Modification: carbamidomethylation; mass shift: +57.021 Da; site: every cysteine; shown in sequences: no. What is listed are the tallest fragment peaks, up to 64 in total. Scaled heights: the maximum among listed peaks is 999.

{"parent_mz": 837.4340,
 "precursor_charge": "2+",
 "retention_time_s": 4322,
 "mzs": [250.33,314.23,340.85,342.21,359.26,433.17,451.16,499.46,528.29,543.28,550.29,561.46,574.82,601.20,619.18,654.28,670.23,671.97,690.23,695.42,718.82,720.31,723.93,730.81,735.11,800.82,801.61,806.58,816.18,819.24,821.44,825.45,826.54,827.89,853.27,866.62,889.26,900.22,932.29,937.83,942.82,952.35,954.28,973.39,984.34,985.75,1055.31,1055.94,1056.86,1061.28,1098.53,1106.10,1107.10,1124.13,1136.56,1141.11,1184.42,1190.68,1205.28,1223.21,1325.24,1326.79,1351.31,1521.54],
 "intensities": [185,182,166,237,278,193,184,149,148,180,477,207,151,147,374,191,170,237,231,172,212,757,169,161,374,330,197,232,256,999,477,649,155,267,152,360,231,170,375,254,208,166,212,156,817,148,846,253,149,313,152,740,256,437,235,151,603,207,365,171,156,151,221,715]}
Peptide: ESCLEAYTGIVQGLK(+6), probability 0.99
Modifications: a heavy SILAC label on K15
Mass error: +5.8 ppm
Intensity explained: 39%
Source protein: Importin subunit beta-1 (Kpnb1, P70168)
Protein positions: 763-777
Taxon: Mus musculus
Observed mass: 1672.853 Da
Residues the ladder does not order: E1-L4, G9-I10, G13-L14
Matched peaks:
y4-H2O	433.17
y4	451.16
y10 2+	528.29
y5	550.29
b5-H2O	601.20
b5	619.18
b6-H2O	671.97
b6	690.23
y7	720.31
y8	821.44
b7	853.27
b8	954.28
y9	984.34
y10	1055.31
b10	1124.13
y11	1184.42
b11	1223.21
b12	1351.31
b14	1521.54

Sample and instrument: Sample source (organism): Mus musculus. Digestion enzyme: trypsin. For these measurements the instrument was LTQ Orbitrap. Fragments were measured at unit resolution, so match them within 0.5 m/z.